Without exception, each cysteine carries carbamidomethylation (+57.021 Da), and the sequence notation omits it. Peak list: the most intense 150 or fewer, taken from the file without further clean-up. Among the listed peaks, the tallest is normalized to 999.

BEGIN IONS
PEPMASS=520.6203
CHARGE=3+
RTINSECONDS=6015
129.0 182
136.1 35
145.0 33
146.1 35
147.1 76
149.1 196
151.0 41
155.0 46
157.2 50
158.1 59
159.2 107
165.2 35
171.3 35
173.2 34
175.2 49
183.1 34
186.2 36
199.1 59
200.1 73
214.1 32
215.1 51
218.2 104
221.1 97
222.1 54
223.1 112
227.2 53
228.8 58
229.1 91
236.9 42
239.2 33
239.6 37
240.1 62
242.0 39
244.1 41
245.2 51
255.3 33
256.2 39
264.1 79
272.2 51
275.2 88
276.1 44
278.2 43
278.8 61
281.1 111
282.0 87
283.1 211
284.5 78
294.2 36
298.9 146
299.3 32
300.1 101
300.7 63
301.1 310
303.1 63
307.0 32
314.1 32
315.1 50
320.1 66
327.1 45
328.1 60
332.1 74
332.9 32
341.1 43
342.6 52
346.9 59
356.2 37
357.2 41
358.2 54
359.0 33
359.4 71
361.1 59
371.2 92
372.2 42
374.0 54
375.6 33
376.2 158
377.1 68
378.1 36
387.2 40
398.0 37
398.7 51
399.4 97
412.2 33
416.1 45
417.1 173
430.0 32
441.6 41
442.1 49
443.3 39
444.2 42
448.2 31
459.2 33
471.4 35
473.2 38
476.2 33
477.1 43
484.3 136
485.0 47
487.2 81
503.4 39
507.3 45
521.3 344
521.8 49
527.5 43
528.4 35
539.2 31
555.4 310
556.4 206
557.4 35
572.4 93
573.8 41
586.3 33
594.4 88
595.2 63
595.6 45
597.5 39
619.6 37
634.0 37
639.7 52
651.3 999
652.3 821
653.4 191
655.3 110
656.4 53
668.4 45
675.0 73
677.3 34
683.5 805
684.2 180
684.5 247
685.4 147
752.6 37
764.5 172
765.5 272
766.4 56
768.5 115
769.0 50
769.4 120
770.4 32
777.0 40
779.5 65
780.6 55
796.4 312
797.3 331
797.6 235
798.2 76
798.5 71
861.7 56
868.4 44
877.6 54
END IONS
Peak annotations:
147.1	y1 +K
218.2	y2 +A
275.2	y3 +G
376.2	y4 +T
507.3	y5 +M
594.4	y6 +S
651.3	y7 +G
764.5	y8 +I
877.6	y9 +L
256.2	b2 +VR
371.2	b3 +D
484.3	b4 +L
555.4	b5 +A
683.5	b6 +Q
796.4	b7 +L
Putative IDs:
  VRDLAQLIGSMTGAK [0.99]
Modified residues: none; Share of listed intensity explained: 25%; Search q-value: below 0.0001; Protein: NAD-dependent epimerase/dehydratase domain-containing protein (AB1Y20_016626, A0AB34ID10); Location: 354-368; Taxon: Prymnesium parvum; Observed mass: 1558.839 Da; Order not shown by the fragments: V1-R2

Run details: The sample was sourced from Prymnesium parvum. The sample was digested using trypsin. The mass spectrometer used was Orbitrap Fusion, with HCD as the fragmentation method. The fragment scans are low resolution (about ±0.5 m/z).